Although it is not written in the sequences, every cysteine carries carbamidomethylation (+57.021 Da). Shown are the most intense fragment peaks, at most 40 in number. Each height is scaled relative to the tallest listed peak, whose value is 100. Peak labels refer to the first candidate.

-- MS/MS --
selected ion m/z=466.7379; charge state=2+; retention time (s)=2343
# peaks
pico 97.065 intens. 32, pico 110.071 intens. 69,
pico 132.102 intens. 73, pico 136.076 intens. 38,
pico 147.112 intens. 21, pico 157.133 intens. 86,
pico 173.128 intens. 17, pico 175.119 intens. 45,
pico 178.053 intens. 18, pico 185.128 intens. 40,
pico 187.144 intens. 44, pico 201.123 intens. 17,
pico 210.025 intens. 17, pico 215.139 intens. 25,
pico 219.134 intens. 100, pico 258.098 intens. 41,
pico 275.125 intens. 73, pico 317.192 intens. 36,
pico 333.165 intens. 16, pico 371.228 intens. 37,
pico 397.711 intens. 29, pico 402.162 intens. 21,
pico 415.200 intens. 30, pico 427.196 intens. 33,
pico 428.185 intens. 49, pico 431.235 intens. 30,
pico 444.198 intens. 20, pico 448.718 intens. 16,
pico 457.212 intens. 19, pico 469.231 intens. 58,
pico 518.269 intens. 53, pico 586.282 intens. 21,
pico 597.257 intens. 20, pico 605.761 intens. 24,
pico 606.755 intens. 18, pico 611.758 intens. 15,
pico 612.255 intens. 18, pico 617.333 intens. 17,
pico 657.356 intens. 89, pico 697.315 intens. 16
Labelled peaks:
219.134 → y2
157.133 → a2
132.102 → y1
185.128 → b2
402.162 → internal TDNA
586.282 → b6
201.123 → y2-H2O
697.315 → b7-NH3
Matches:
  ALTDNAQSL (0.99)
Mods: none; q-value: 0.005; Termini: one end was not made by the enzyme

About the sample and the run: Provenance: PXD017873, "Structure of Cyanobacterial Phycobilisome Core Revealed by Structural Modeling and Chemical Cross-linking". The sample was taken from Synechocystis sp. PCC 6803 substr. GT-S. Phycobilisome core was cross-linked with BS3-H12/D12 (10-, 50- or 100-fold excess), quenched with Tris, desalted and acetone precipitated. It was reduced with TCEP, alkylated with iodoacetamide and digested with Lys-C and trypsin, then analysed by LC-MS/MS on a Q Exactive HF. Experimental condition: treatment: BS3 chemical cross-linking. The sample was digested using trypsin. MS used: Q Exactive HF.